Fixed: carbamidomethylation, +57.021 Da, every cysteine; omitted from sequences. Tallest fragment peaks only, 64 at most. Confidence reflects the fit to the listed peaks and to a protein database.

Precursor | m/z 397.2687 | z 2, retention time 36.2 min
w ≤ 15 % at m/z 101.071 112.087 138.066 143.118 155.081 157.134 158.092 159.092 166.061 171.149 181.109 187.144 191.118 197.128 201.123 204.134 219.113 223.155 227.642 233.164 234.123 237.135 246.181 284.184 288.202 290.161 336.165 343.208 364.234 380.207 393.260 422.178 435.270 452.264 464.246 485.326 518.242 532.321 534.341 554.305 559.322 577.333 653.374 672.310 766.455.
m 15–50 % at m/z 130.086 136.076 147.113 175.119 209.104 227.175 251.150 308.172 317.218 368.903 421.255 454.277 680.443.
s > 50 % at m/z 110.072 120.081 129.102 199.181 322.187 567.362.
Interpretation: LILHAVK
Probability correct: 0.95
PTMs: none; Formula: C38H68N10O8; Backbone bonds with an ion: 6 of 6
Identified fragments: 110.072 = immonium H, 129.102 = y1-H2O, 130.086 = y1-NH3, 147.113 = y1, 199.181 = a2, 227.175 = b2, 227.642 = y4²⁺, 246.181 = y2, 284.184 = y5²⁺, 308.172 = internal-HAV, 317.218 = y3, 322.187 = internal-LHA, 364.234 = internal-ILH, 421.255 = internal-LHAV, 435.270 = internal-ILHA, 454.277 = y4, 567.362 = y5, 680.443 = y6

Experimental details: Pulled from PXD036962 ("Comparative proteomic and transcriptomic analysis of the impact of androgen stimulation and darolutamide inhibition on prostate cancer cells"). The sample comes from Homo sapiens. Sample conditions: strain: VCaP; material: prostate cancer cell line. Enzyme: trypsin. Fragmentation: HCD; instrument: Q Exactive Plus.